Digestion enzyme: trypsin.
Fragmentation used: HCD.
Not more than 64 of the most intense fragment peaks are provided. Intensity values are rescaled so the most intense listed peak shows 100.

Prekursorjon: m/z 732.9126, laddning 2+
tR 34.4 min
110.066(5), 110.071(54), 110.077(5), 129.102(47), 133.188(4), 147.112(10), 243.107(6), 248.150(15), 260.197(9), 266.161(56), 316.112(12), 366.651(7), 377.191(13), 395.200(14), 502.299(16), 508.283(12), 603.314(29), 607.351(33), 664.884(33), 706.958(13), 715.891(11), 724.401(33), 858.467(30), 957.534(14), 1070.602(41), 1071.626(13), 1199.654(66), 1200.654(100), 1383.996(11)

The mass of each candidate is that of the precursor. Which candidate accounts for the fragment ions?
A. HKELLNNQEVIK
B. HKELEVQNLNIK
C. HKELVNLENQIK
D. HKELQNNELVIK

Option C: HKELVNLENQIK.

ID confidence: 0.99
Interpreted peaks: 110.071 is imm H; 129.102 is y1-H2O; 147.112 is y1; 243.107 is internal NQ; 248.150 is b2-H2O; 260.197 is y2; 266.161 is b2; 377.191 is b3-H2O; 395.200 is b3; 502.299 is y4; 508.283 is b4; 603.314 is b10^2; 607.351 is b5; 724.401 is p-NH3^2; 858.467 is y7; 957.534 is y8; 1070.602 is y9; 1199.654 is y10